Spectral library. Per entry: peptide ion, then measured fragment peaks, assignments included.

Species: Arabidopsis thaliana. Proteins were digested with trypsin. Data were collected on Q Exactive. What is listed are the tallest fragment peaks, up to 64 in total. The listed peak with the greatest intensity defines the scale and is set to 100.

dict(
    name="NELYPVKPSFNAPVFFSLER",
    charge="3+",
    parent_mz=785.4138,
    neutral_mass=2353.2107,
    mzs=np.array([1510.771, 1361.710, 1210.636, 1179.607, 1161.499, 1144.598, 1119.542, 1092.555, 1065.565, 999.531, 994.536, 976.513, 945.542, 933.494, 917.999, 902.522, 897.487, 875.543, 841.452, 819.936, 798.423, 779.422, 770.416, 755.889, 746.366, 716.017, 656.387, 651.348, 645.333, 628.325, 520.319, 504.271, 498.278, 357.181]),
    intensities=np.array([100, 6, 5, 4, 5, 7, 4, 5, 9, 16, 42, 4, 3, 4, 20, 14, 4, 4, 7, 9, 16, 3, 4, 6, 10, 3, 3, 6, 4, 3, 4, 3, 3, 19]),
    assignment=["y13", "", "", "y10", "", "", "", "", "y9", "y17 2+", "y8", "y8-H2O", "", "", "y16 2+", "", "y7", "", "", "y14 2+", "y6", "", "", "y13 2+", "", "", "", "y5", "b11 2+", "", "", "y4", "", "b3"]
)
Posterior probability: 99%